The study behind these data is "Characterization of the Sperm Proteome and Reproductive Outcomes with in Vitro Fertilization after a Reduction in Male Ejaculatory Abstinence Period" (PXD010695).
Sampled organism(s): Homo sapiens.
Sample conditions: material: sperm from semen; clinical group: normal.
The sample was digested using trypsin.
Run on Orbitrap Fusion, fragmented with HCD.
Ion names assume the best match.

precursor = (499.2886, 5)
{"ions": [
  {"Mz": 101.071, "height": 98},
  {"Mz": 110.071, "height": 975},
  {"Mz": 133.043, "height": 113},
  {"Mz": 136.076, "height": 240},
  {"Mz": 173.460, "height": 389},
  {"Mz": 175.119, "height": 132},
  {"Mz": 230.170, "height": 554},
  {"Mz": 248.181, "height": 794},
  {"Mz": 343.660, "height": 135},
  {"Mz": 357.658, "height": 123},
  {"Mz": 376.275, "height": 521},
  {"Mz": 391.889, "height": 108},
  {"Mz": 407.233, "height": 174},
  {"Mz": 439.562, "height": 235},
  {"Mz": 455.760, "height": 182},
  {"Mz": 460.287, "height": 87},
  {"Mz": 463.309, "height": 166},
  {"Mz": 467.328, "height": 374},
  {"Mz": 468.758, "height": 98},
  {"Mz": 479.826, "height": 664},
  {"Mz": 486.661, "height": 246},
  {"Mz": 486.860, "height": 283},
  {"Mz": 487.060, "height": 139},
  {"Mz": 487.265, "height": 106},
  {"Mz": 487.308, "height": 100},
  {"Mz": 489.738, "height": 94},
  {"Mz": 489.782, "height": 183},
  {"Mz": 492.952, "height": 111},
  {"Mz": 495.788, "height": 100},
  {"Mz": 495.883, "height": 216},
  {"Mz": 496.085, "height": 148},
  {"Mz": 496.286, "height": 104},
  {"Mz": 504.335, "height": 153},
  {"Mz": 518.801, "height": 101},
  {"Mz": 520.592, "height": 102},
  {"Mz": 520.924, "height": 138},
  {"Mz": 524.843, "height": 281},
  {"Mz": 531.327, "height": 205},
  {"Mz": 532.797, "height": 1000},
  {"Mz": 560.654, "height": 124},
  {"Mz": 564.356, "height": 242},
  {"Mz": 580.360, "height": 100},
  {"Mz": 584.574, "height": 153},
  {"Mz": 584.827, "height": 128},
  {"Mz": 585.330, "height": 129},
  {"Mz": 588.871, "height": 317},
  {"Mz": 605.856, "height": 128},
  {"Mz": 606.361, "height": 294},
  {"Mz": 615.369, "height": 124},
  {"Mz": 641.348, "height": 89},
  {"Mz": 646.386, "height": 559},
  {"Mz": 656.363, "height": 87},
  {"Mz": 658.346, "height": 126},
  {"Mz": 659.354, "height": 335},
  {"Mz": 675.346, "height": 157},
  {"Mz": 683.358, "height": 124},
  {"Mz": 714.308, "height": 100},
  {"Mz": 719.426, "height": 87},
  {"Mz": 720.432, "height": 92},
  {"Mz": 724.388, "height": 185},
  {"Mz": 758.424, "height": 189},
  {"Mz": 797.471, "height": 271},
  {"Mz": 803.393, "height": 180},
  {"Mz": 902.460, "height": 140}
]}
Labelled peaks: 376.275 [y1 +K[+229.1629]]; 467.328 [y4^2 +SLK[+229.1629]]; 524.843 [y5^2 +D]; 588.871 [y6^2 +Q]; 646.386 [y7^2 +D]; 560.654 [y11^3]; 407.233 [b5^2]; 455.760 [b6^2 +P]; 532.797 [b8^2 +PG]; 439.562 [b10^3 +HD]; 520.592 [b12^3 +QD]; 580.360 [y6-17^2]; 495.883 [p-17^5]; 101.071 [immonium Q]; 110.071 [immonium H]; 230.170 [intact tag]; 496.085 [p-17^5 M+1]; 496.286 [p-17^5 M+2]; 520.924 [b12^3 M+1]
Candidate sequences:
1) [+229.1629]-RPMQAPPGHDQDSLK[+229.1629]K[+229.1629] 0.98
Modified residues: a TMT 6/10/11-plex tag on the N-terminus, a TMT 6/10/11-plex tag on K15 and a TMT 6/10/11-plex tag on K16
Formula: C100[13C]12H185N28[15N]3O30S
Error: +5.1 ppm
Share of listed intensity explained: 43%
Protein: Golgi-associated PDZ and coiled-coil motif-containing protein (GOPC, Q9HD26)
Position in protein: 264-279
Observed mass: 2491.407 Da